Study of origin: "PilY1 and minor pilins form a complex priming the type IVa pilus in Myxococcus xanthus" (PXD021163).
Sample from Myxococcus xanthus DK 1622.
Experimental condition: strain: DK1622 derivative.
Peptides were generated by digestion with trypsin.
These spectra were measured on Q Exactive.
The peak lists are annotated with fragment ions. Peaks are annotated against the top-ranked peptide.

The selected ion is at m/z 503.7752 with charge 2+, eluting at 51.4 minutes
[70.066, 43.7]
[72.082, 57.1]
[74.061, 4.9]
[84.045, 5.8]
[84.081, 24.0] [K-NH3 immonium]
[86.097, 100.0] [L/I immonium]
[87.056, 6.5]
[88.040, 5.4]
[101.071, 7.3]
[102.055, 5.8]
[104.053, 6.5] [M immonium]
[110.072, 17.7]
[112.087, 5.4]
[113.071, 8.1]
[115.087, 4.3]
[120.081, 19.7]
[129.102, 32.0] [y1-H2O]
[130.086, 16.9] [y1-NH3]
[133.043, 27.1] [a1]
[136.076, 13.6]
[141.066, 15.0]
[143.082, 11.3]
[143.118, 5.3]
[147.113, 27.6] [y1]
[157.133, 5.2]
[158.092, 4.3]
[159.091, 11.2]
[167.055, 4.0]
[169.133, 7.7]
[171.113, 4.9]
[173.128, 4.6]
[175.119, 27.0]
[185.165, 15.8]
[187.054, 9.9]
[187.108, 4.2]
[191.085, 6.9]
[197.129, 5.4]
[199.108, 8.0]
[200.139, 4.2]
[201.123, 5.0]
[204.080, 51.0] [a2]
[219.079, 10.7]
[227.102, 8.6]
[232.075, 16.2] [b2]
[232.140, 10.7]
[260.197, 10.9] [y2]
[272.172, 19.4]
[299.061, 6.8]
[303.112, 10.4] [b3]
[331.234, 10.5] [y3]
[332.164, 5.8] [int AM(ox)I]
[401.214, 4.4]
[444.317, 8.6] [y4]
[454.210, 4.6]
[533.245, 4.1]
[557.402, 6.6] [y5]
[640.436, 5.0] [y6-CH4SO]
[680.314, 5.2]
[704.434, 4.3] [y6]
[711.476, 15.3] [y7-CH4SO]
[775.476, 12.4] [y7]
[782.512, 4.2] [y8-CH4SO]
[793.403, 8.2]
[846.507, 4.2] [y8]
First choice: C(cam)AAM(ox)ILALK
Confidence: secure, 99%
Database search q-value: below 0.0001 | Taxon: Myxococcus xanthus | Residues whose order the peaks leave open: none